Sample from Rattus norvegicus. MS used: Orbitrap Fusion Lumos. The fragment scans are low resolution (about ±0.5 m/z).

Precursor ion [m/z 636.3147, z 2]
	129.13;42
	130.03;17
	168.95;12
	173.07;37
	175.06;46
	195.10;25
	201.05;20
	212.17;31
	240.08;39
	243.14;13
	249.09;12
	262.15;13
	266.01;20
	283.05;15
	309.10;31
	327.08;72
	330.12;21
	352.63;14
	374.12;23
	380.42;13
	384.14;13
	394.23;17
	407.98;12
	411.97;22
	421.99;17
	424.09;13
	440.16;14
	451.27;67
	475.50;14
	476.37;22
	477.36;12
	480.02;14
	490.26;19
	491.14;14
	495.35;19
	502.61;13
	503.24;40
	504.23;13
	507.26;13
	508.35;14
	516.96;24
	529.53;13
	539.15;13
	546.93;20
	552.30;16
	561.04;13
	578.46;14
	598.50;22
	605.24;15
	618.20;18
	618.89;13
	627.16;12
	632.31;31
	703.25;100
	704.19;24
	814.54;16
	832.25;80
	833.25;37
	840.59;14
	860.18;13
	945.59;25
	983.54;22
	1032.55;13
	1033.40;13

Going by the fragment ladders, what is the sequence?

The precursor ion (m/z 636.3147, charge 2+) has a neutral mass of 1270.615 Da.

y ladder, starting at 19.018 for water plus a proton, read from the C-terminus:
y1 175.06: +156.04 = R
y3 374.12: +199.06 = possibly A + K/Q (order not shown)
y4 503.24: +129.12 = E
y5 632.31: +129.07 = E
y6 703.25: +70.94 = A
y7 832.25: +129.00 = E
y8 945.59: +113.34 = L/I
y9 1032.55: +86.96 = S
Remaining mass between the last y ion and MH+: 239.07 = a gap that this step does not resolve

b series, reading in from the N-terminus, initial value a proton (1.007):
b? 240.08: +239.07 = a gap that this step does not resolve
b? 327.08: +87.00 = S
b? 440.16: +113.08 = L/I

Partial sequence: [239.07]SLEAEE[199.06]R. L stands for leucine or isoleucine, which have the same mass.

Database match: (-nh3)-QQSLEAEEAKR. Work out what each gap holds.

(-nh3)-QQ accounts for the 239.07 gap (calc. 239.091).
AK accounts for the 199.06 gap (calc. 199.132).
The whole peptide comes to 1270.615 Da, against 1270.615 measured.

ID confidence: firm, 99%
Peak identities: 703.25 [y6], 832.25 [y7], 327.08 [b3], 175.06 [y1], 503.24 [y4], 240.08 [b2], 833.25 [y7 isotope], 309.10 [b3-H2O], 212.17 [a2], 632.31 [y5], 945.59 [y8], 516.96 [y9 2+], 704.19 [y6 isotope], 374.12 [y3], 440.16 [b4], 1032.55 [y9], 504.23 [y4 isotope], 627.16 [precursor-H2O 2+]